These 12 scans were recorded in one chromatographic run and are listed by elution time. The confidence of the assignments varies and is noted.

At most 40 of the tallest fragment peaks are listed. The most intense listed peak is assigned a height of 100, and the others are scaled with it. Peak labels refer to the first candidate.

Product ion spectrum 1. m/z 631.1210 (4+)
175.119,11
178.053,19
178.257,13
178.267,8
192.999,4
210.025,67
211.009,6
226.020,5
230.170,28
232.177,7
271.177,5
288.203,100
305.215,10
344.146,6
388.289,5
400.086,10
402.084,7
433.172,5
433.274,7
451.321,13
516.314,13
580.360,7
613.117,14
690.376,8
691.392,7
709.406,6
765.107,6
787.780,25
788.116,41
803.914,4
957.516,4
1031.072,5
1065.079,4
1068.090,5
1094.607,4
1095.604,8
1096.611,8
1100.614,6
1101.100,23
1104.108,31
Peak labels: 451.321 y1 +K[+304.2071]; 580.360 y2 +E; 709.406 y3 +E; 433.274 b1 +[+304.2071]-Q; 690.376 b3 +QE; 691.392 y3-H2O; 305.215 tag ion
Putative IDs: {"[+304.2071]-QQEK[+304.2071]EEK[+304.2071]EEK[+304.2071]": 0.90}
Modified residues: a TMTpro tag on the N-terminus, a TMTpro tag on K4, a TMTpro tag on K7 and a TMTpro tag on K10
Formula: C85[13C]28H189N19[15N]8O35
Matched intensity: 10%
Source protein: Proteasome activator complex subunit 1 (Psme1, P97371)
Taxon: Mus musculus

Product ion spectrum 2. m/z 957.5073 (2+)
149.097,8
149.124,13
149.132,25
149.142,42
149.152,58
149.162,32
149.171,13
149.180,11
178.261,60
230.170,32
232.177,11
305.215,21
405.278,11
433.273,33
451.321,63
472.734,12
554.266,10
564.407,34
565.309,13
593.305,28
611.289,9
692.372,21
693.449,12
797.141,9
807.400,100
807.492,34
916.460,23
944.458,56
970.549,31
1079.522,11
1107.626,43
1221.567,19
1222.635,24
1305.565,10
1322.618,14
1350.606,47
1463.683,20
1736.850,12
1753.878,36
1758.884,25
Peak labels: 451.321 y1 +K[+304.2071]; 564.407 y2 +I; 693.449 y3 +E; 807.492 y4 +N; 970.549 y5 +Y; 1107.626 y6 +H; 1222.635 y7 +D; 433.273 b1 +[+304.2071]-Q; 593.305 b2 +C[+57.0215]; 692.372 b3 +V; 807.400 b4 +D; 944.458 b5 +H; 472.734 b5^2+; 554.266 b6^2+ +Y; 1221.567 b7 +N; 611.289 b7^2+; 1350.606 b8 +E; 1463.683 b9 +I; 405.278 a1; 565.309 a2; 916.460 a5; 1322.618 a8; 305.215 tag ion
Putative IDs: {"[+304.2071]-QC[+57.0215]VDHYNEIK[+304.2071]": 0.99}
Modified residues: a TMTpro tag on the N-terminus, carbamidomethylation on C2 and a TMTpro tag on K10
Formula: C71[13C]14H134N18[15N]4O25S
Matched intensity: 63%
Source protein: NADH dehydrogenase [ubiquinone] 1 alpha subcomplex subunit 10, mitochondrial (Ndufa10, Q99LC3)
Taxon: Mus musculus

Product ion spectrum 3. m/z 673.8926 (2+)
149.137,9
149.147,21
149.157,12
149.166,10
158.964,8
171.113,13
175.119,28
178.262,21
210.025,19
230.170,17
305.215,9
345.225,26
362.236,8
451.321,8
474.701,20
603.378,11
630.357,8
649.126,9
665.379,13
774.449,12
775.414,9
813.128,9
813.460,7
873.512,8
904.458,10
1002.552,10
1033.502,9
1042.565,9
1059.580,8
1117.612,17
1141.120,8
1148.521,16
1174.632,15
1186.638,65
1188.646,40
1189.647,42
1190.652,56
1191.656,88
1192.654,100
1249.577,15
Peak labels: 175.119 y1 +R; 345.225 y3 +GL; 630.357 y6 +GVE; 362.236 b1 +[+304.2071]-G; 603.378 b3 +LQ; 774.449 b5 +NG; 873.512 b6 +V; 1002.552 b7 +E; 1059.580 b8 +G; 665.379 parent-NH3^2+; 305.215 tag ion
Putative IDs: {"[+304.2071]-GLQNGVEGLR": 0.99}
Modified residues: a TMTpro tag on the N-terminus
Formula: C51[13C]7H100N16[15N]2O18
Matched intensity: 17%
Source protein: L-2-hydroxyglutarate dehydrogenase, mitochondrial (L2hgdh, Q91YP0)
Taxon: Mus musculus

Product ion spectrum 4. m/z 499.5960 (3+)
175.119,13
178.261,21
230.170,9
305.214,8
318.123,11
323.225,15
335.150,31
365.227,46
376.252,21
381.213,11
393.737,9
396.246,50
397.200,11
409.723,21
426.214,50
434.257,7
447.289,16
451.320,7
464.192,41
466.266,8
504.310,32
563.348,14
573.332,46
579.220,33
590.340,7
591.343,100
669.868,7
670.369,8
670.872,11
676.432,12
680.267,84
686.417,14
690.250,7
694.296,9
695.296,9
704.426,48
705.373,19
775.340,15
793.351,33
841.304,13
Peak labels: 175.119 y1 +R; 335.150 y2 +C[+57.0215]; 464.192 y3 +E; 579.220 y4 +D; 680.267 y5 +T; 793.351 y6 +L; 376.252 b1 +[+304.2071]-A; 447.289 b2 +A; 504.310 b3 +G; 591.343 b4 +S; 704.426 b5 +L; 318.123 y2-NH3; 775.340 y6-H2O; 573.332 b4-H2O; 686.417 b5-H2O; 563.348 a4; 676.432 a5; 305.214 tag ion
Putative IDs: {"[+304.2071]-AAGSLLTDEC[+57.0215]R": 0.99}
Modified residues: a TMTpro tag on the N-terminus and carbamidomethylation on C10
Formula: C55[13C]7H106N16[15N]2O22S
Matched intensity: 62%
Source protein: ADP-ribose glycohydrolase MACROD1 (Macrod1, Q922B1)
Taxon: Mus musculus

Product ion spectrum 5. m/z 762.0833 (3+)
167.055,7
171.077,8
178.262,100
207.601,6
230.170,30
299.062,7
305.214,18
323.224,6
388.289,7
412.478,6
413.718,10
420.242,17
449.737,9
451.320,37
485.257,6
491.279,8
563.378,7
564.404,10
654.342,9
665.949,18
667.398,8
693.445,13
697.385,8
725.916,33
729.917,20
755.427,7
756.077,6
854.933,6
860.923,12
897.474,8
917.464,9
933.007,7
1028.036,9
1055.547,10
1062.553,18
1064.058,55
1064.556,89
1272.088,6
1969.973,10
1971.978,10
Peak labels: 451.320 y1 +K[+304.2071]; 564.404 y2 +L; 693.445 y3 +E; 563.378 y4^2+ +K[+304.2071]; 933.007 y10^2+; 420.242 b1 +[+304.2071]-D; 491.279 b2 +A; 654.342 b3 +Y; 860.923 b9^2+; 917.464 b10^2+ +L; 756.077 parent-H2O^3+; 305.214 tag ion
Putative IDs: {"[+304.2071]-DAYC[+57.0215]SEEK[+304.2071]ELK[+304.2071]": 0.99}
Modified residues: a TMTpro tag on the N-terminus, carbamidomethylation on C4, a TMTpro tag on K8 and a TMTpro tag on K11
Formula: C81[13C]21H165N17[15N]6O32S
Matched intensity: 23%
Source protein: Microtubule-associated protein 1B (Map1b, P14873)
Taxon: Mus musculus

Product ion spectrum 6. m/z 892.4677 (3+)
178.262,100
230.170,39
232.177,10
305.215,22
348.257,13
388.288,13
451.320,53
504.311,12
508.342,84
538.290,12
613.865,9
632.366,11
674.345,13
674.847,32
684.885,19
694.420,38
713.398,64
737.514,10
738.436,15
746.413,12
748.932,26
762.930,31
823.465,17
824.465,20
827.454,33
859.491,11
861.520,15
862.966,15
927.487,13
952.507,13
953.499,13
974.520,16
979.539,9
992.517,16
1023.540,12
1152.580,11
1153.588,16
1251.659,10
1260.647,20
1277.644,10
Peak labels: 451.320 y1 +K[+304.2071]; 738.436 y4 +DTA; 504.311 b3 +[+304.2071]-GAA; 632.366 b4 +Q; 746.413 b6 +GG; 859.491 b7 +L; 974.520 b8 +D; 979.539 y7-CH4SO; 305.215 tag ion
Putative IDs: {"[+304.2071]-GAAQGGLDTSNAALTGTM[+15.9949]DTAK[+304.2071]": 0.90}
Modified residues: a TMTpro tag on the N-terminus, oxidation on M18 and a TMTpro tag on K22
Formula: C98[13C]14H189N27[15N]4O41S
Matched intensity: 18%
Source protein: Perilipin-4 (Plin4, O88492)
Taxon: Mus musculus
Apparently also in the isolation window: [+304.2071]-K[+304.2071]TTGEENGVEAEEWGK[+304.2071], charge 3, m/z 892.82; its peaks: 508.342 y2; 694.420 y3; 823.465 y4; 952.507 y5; 1023.540 y6; 1152.580 y7; 1251.659 y8

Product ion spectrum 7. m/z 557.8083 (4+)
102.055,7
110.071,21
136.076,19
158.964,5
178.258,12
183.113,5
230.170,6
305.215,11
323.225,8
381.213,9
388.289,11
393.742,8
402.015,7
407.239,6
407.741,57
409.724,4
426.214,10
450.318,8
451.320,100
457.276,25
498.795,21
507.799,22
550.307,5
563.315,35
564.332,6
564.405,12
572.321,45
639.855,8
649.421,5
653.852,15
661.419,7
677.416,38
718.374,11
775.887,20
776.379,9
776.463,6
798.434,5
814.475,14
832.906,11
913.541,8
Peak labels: 451.320 y1 +K[+304.2071]; 564.405 y2 +L; 564.332 b3 +[+304.2071]-TTG; 677.416 b4 +L; 814.475 b5 +H; 407.741 b5^2+; 913.541 b6 +V; 457.276 b6^2+; 507.799 b7^2+ +T; 572.321 b8^2+ +E; 653.852 b9^2+ +Y; 718.374 b10^2+ +E; 775.887 b11^2+ +D; 832.906 b12^2+ +N; 661.419 y3-NH3; 498.795 b7-H2O^2+; 563.315 b8-H2O^2+; 649.421 a4; 407.239 int(GLHV); 102.055 Imm-E; 110.071 Imm-H; 136.076 Imm-Y; 305.215 tag ion
Putative IDs: {"[+304.2071]-TTGLHVTEYEDNLK[+304.2071]": 0.99}
Modified residues: a TMTpro tag on the N-terminus and a TMTpro tag on K14
Formula: C86[13C]14H160N20[15N]4O32
Matched intensity: 80%
Source protein: Electron transfer flavoprotein-ubiquinone oxidoreductase, mitochondrial (Etfdh, Q921G7)
Taxon: Mus musculus

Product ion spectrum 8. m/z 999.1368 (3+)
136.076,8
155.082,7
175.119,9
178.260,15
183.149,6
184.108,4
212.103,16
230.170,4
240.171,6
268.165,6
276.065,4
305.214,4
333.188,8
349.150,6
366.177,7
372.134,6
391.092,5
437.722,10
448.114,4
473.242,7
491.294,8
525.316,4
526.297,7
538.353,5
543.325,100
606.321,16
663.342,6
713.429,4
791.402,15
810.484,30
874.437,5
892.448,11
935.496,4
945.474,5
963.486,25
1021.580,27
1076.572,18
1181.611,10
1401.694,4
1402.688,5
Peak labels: 175.119 y1 +R; 333.188 y3 +GT; 543.325 y5 +PI; 713.429 y7 +GI; 810.484 y8 +P; 1021.580 y10 +PN; 1181.611 y11 +C[+57.0215]; 1401.694 y13 +GY; 491.294 b1 +[+304.2071]-W; 606.321 b2 +D; 663.342 b3 +G; 791.402 b4 +Q; 892.448 b5 +T; 963.486 b6 +A; 1076.572 b7 +I; 525.316 y5-H2O; 526.297 y5-NH3; 874.437 b5-H2O; 945.474 b6-H2O; 935.496 a6; 155.082 int(PG); 184.108 int(PN-CO); 212.103 int(PN); 268.165 int(PGI); 276.065 int(C[+57.0215]D); 349.150 int(GAGY); 366.177 int(PNPG); 372.134 int(C[+57.0215]PN); 391.092 int(C[+57.0215]DD); 448.114 int(C[+57.0215]DDG); 136.076 Imm-Y; 305.214 tag ion; 1402.688 y13 isotope
Putative IDs: {"[+304.2071]-WDGQTAIC[+57.0215]DDGAGYC[+57.0215]PNPGIPIGTR": 0.99}
Modified residues: a TMTpro tag on the N-terminus, carbamidomethylation on C8 and carbamidomethylation on C15
Formula: C122[13C]7H196N34[15N]2O42S2
Matched intensity: 88%

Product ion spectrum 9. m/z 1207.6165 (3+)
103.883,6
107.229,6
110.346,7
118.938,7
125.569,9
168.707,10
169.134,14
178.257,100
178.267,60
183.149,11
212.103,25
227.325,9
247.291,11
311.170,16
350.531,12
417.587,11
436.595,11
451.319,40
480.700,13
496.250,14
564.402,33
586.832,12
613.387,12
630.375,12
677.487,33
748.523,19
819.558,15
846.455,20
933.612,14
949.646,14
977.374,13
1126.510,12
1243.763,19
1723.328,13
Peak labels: 451.319 y1 +K[+304.2071]; 564.402 y2 +L; 677.487 y3 +I; 748.523 y4 +A; 819.558 y5 +A; 933.612 y6 +N; 1243.763 y9 +PNV; 846.455 b5-CH4SO; 311.170 int(PNV); 496.250 int(PNVNA)
Putative IDs: {"[+304.2071]-TM[+15.9949]LEDLGMDNEGDDDPVPLPNVNAAILK[+304.2071]": 0.50, "[+304.2071]-TMLEDLGM[+15.9949]DNEGDDDPVPLPNVNAAILK[+304.2071]": 0.40}
Too few site-determining ions to place the modification firmly.
Source protein: S-phase kinase-associated protein 1 (Skp1, Q3TL58)
Taxon: Mus musculus

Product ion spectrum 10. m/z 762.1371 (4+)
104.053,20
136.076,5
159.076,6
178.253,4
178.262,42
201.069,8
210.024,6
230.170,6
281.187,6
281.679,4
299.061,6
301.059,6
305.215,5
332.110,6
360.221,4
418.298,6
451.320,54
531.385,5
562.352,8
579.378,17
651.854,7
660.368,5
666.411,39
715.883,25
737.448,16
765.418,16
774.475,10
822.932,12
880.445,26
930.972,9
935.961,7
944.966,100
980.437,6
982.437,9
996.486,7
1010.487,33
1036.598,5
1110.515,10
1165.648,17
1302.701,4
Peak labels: 451.320 y1 +K[+304.2071]; 579.378 y2 +Q; 666.411 y3 +S; 737.448 y4 +A; 418.298 b1 +[+304.2071]-I; 531.385 b2 +L; 774.475 b4 +QD; 1036.598 b6 +YV; 1165.648 b7 +E; 1302.701 b8 +H; 651.854 b8^2+; 715.883 b9^2+ +Q; 765.418 b10^2+ +V; 822.932 b11^2+ +D; 880.445 b12^2+ +D; 944.966 b13^2+ +E; 1010.487 b14^2+ +M; 562.352 y2-NH3; 281.679 y2-NH3^2+; 360.221 y4-H2O^2+; 935.961 b13-H2O^2+; 1110.515 b16-H2O^2+; 159.076 int(SA); 104.053 Imm-M; 136.076 Imm-Y; 305.215 tag ion
Putative IDs: {"[+304.2071]-ILQDYVEHQVDDEMMSAASQK[+304.2071]": 0.99}
Modified residues: a TMTpro tag on the N-terminus and a TMTpro tag on K21
Formula: C118[13C]14H211N29[15N]4O44S2
Matched intensity: 78%
Source protein: Asparagine synthetase [glutamine-hydrolyzing] (Asns, Q61024)
Taxon: Mus musculus

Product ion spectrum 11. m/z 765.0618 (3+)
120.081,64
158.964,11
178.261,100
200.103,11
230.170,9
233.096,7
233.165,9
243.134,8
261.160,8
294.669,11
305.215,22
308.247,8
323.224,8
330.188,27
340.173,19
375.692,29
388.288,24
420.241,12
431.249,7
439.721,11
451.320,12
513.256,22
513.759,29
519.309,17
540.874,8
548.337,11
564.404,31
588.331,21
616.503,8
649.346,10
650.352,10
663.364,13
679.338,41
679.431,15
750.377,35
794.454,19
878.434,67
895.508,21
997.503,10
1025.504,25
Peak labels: 564.404 y2 +K[+304.2071]L; 679.431 y3 +D; 794.454 y4 +D; 895.508 y5 +T; 420.241 b1 +[+304.2071]-D; 519.309 b2 +V; 679.338 b3 +C[+57.0215]; 750.377 b4 +A; 878.434 b5 +Q; 1025.504 b6 +F; 997.503 a6; 200.103 int(AQ); 233.096 int(MT); 233.165 int(FL-CO); 243.134 int(LE); 261.160 int(FL); 548.337 int(DK[+304.2071]); 663.364 int(DDK[+304.2071]); 120.081 Imm-F; 305.215 tag ion
Putative IDs: {"[+304.2071]-DVC[+57.0215]AQFLEMTDDK[+304.2071]L": 0.99}
Modified residues: a TMTpro tag on the N-terminus, carbamidomethylation on C3 and a TMTpro tag on K13
Formula: C87[13C]14H163N19[15N]4O32S2
Matched intensity: 54%
Source protein: WD repeat domain phosphoinositide-interacting protein 3 (Wdr45b, Q9CR39)
Taxon: Mus musculus

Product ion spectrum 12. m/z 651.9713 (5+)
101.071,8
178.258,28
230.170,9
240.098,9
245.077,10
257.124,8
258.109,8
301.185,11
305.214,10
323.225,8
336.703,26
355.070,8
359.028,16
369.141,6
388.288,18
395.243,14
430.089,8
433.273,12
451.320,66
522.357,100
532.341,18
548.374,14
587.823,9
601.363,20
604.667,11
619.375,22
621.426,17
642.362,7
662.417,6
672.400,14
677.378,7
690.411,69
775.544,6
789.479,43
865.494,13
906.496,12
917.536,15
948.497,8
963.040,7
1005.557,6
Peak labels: 451.320 y1 +K[+304.2071]; 522.357 y2 +A; 621.426 y3 +V; 865.494 y5 +DE; 433.273 b2 +[+304.2071]-GA; 532.341 b3 +V; 619.375 b4 +S; 690.411 b5 +A; 789.479 b6 +V; 917.536 b7 +Q; 601.363 b4-H2O; 672.400 b5-H2O; 662.417 a5; 240.098 int(QE-H2O); 245.077 int(DE); 257.124 int(QQ); 258.109 int(QE); 677.378 int(DK[+304.2071]E); 101.071 Imm-Q; 305.214 tag ion
Putative IDs: {"[+304.2071]-GAVSAVQQELDK[+304.2071]ESGALVDEVAK[+304.2071]": 0.90}
Modified residues: a TMTpro tag on the N-terminus, a TMTpro tag on K12 and a TMTpro tag on K23
Formula: C123[13C]21H242N30[15N]6O47
Matched intensity: 67%
Source protein: Methionine aminopeptidase 2 (Metap2, O08663)
Taxon: Mus musculus

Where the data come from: Source organism: Mus musculus. Sample conditions: material: heart. The peptides come from proteins digested with trypsin. Precursors were fragmented using HCD; instrument: Orbitrap Fusion Lumos.